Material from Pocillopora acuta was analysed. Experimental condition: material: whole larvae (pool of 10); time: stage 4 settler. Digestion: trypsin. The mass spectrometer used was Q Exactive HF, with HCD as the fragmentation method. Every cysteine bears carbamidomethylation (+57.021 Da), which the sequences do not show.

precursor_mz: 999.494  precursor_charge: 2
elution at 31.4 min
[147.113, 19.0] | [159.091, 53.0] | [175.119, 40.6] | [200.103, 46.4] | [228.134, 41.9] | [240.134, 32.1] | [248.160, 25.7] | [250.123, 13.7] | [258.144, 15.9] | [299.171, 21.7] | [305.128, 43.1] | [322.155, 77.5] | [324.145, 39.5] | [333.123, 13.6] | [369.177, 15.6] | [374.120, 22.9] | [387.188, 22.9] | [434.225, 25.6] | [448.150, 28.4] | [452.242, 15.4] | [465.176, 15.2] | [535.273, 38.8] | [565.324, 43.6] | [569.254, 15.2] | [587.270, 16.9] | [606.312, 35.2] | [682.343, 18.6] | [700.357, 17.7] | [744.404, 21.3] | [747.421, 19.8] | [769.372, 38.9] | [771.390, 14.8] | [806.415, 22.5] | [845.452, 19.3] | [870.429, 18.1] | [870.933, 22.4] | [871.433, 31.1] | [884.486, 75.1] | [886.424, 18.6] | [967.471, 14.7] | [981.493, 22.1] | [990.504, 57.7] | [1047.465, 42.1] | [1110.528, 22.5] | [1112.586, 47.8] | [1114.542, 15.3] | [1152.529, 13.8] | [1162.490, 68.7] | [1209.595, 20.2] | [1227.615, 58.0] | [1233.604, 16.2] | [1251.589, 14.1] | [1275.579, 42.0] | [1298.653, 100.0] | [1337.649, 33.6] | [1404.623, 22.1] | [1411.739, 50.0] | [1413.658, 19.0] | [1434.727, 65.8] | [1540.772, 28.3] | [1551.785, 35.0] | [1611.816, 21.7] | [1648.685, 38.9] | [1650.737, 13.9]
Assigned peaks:
175.119	y1
747.421	y6
884.486	y7
1112.586	y9
1227.615	y10
1298.653	y11
1411.739	y12
1540.772	y13
1611.816	y14
806.415	y14++
870.933	y15++
258.144	b2
387.188	b3
587.270	b5
700.357	b6
771.390	b7
886.424	b8
1114.542	b10
1251.589	b11
1209.595	y10-H2O
240.134	b2-H2O
369.177	b3-H2O
569.254	b5-H2O
682.343	b6-H2O
981.493	b9-H2O
990.504	precursor-H2O++
871.433	y15++ isotope
Rank 1: EKEAEIADLDHNMTLLR
Reliability: good, 90%
Explained intensity: 42%; Neutral mass: 1996.973 Da; Order not shown by the fragments: E1-K2, L9-D10, N12-L16
Likely interfering peptide: AQVFSTAADNQNTVTIQVYEGERPMTK, 3+, precursor 1000.16. Ions: y1 147.113, b2 200.103, y2 248.160, b3 299.171, y9 1110.528, y11 1337.649, y13 1551.785